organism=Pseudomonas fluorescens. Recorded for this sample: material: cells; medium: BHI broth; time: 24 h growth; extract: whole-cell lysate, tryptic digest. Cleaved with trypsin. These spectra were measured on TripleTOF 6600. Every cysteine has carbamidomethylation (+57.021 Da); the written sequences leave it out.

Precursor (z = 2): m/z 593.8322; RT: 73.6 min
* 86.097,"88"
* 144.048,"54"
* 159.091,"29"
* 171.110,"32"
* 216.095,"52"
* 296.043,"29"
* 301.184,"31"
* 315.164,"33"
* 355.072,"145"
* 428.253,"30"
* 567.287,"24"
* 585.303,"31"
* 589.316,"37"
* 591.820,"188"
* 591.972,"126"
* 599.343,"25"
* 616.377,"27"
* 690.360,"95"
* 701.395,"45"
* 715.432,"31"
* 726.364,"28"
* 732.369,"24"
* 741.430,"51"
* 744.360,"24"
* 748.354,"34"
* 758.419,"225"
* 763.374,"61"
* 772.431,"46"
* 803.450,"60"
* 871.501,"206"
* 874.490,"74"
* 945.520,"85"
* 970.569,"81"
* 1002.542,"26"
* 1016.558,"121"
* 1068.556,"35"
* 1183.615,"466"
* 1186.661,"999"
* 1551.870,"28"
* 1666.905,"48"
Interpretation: GIAAALTEEALK
Confidence: 0.90
Close rivals: none found
Modifications: none
Chemical formula: C52H91N13O18
Theoretical neutral mass: 1185.6605 Da
Precursor mass error: -9.0 ppm
Bond coverage: 6 of 11
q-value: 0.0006
Observed mass: 1185.650 Da
Order not fixed by the main ion series: G1-I2, E8-K12
Matched peaks:
86.097  imm(L/I)
171.110  b2
589.316  y5
690.360  y6
803.450  y7
874.490  y8
945.520  y9
1016.558  y10
1186.661  parent